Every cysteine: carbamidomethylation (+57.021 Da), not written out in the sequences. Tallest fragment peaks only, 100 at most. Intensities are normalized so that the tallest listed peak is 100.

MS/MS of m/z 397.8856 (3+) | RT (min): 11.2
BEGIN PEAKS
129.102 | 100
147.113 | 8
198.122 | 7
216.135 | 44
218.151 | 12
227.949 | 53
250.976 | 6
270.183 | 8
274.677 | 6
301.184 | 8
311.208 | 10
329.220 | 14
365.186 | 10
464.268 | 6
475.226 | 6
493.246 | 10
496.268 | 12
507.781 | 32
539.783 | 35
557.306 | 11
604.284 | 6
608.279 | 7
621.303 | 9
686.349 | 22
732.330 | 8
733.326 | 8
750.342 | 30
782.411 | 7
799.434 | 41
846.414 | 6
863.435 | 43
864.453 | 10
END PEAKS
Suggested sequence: ISKLEQQM[Oxidation]AK
Confidence: 99%
Elemental formula: C50H90N14O17S
Mass error: +1.7 ppm
Backbone bonds with an ion: 9 of 9
Observed mass: 1190.635 Da
Order not shown by the fragments: none
Peak labels: 147.113 y1, 218.151 y2, 365.186 y3, 493.246 y4, 621.303 y5, 750.342 y6, 863.435 y7, 496.268 y8^2, 539.783 y9^2, 329.220 b3, 129.102 y1-H2O, 557.306 y5-CH4SO, 604.284 y5-NH3, 686.349 y6-CH4SO, 733.326 y6-NH3, 799.434 y7-CH4SO, 846.414 y7-NH3, 464.268 y8-CH4SO^2, 507.781 y9-CH4SO^2, 311.208 b3-H2O

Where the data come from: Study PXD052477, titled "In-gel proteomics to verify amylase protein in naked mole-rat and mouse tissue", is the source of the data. The study covers Mus musculus and Heterocephalus glaber. Experimental condition: extract: in-gel tryptic digest. The proteins were cleaved with trypsin. For these measurements the instrument was Orbitrap Exploris 480 and fragmentation was done by HCD.